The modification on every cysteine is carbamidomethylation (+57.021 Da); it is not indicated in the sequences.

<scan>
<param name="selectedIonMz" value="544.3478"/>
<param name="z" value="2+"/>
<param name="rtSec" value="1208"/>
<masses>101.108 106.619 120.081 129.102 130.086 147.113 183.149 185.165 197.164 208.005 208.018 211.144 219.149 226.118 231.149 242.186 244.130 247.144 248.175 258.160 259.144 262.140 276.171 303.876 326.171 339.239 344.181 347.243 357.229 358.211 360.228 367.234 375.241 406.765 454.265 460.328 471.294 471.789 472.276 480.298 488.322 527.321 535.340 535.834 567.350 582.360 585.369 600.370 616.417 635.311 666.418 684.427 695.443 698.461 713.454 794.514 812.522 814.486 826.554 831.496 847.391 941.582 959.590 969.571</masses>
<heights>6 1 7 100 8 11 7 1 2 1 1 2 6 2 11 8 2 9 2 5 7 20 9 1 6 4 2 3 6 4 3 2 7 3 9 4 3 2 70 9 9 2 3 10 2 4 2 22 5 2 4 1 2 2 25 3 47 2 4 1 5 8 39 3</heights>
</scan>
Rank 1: KFVIKPIDK, 0.99
Precursor error: +0.9 ppm; Backbone bonds with an ion: 7 of 8; Measured neutral mass: 1086.681 Da
Labelled peaks: y1 = 147.11, y2 = 262.14, y4 = 472.28, y5 = 600.37, y6 = 713.45, y6^2+ = 357.23, y7 = 812.52, y7^2+ = 406.77, y8 = 959.59, y8^2+ = 480.30, b2 = 276.17, b3 = 375.24, b4 = 488.32, b5 = 616.42, b7 = 826.55, b8 = 941.58, b8^2+ = 471.29, y1-H2O = 129.10, y1-NH3 = 130.09, y2-H2O = 244.13, y4-H2O = 454.27, y5-H2O = 582.36, y6-H2O = 695.44, y7-H2O = 794.51, y8-NH3^2+ = 471.79, b2-H2O = 258.16, b2-NH3 = 259.14, b3-NH3 = 358.21, a1 = 101.11, a2 = 248.18, a3 = 347.24, a4 = 460.33, precursor-H2O^2+ = 535.34, precursor-NH3^2+ = 535.83, internal PI-CO = 183.15, internal PI = 211.14, internal FV-CO = 219.15, internal IK = 242.19, internal FV = 247.14, internal PID = 326.17, internal IKP = 339.24, internal FVI = 360.23, imm F = 120.08

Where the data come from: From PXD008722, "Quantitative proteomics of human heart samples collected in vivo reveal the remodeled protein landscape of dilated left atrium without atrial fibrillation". The sample was sourced from Homo sapiens. Sample details: material: right atrium biopsy; clinical group: mitral valve regurgitation; fraction: 1. Protease used: trypsin. For these measurements the instrument was Q Exactive and fragmentation was done by HCD.